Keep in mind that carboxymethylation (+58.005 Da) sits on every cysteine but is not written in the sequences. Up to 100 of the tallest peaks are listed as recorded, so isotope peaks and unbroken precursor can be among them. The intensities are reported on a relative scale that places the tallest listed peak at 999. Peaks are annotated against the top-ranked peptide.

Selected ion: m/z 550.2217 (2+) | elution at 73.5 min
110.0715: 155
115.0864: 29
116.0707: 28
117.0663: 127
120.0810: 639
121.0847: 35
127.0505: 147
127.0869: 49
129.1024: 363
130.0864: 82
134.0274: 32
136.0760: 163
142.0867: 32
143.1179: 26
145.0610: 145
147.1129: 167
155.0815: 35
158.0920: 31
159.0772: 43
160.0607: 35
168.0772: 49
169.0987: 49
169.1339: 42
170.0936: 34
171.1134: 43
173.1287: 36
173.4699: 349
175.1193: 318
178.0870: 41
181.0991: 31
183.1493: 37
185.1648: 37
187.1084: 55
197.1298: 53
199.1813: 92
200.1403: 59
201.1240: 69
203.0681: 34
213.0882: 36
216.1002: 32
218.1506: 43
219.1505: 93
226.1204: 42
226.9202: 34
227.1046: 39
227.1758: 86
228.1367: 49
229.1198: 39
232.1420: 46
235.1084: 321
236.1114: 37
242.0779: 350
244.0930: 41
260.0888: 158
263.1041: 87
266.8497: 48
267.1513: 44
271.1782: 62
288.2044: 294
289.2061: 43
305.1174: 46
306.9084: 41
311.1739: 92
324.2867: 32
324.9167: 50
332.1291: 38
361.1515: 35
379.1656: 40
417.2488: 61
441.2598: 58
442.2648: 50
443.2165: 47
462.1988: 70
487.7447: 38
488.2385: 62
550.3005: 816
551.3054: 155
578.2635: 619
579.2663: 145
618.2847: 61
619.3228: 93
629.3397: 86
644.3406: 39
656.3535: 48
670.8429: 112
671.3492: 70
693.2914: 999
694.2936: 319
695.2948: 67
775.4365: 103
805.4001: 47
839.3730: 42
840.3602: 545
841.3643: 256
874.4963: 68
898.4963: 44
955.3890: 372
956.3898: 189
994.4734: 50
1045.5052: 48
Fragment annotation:
| m/z | ion |
|---|---|
| 175.1193 | y1 |
| 288.2044 | y2 |
| 417.2488 | y3 |
| 578.2635 | y4 |
| 693.2914 | y5 |
| 840.3602 | y6 |
| 955.3890 | y7 |
| 145.0610 | b2 |
| 260.0888 | b3 |
| 158.0920 | y1-NH3 |
| 271.1782 | y2-NH3 |
| 127.0505 | b2-H2O |
| 242.0779 | b3-H2O |
| 117.0663 | a2 |
| 203.0681 | int. SD |
| 235.1084 | int. DF-CO |
| 263.1041 | int. DF |
| 120.0810 | imm F |
| 121.0847 | imm F M+1 |
| 236.1114 | int. DF-CO M+1 |
| 289.2061 | y2 M+1 |
| 579.2663 | y4 M+1 |
| 694.2936 | y5 M+1 |
| 695.2948 | y5 M+2 |
| 841.3643 | y6 M+1 |
| 956.3898 | y7 M+1 |
Candidate peptides: {"GSDFDCELR": "almost certain"}
PTMs: only the fixed ones; Elemental formula: C44H66N12O19S; Precursor mass error: +0.1 ppm; Taxon: Homo sapiens; Neutral mass: 1098.429 Da

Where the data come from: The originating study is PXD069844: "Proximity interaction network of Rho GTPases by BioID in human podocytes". Sampled organism(s): Homo sapiens. Conditions of this sample: material: immortalized podocytes, streptavidin pulldown; treatment: BioID bait Rac1; genotype: nucleotide-free mutant. Protein cleavage by trypsin. The measurements were made on Orbitrap Fusion.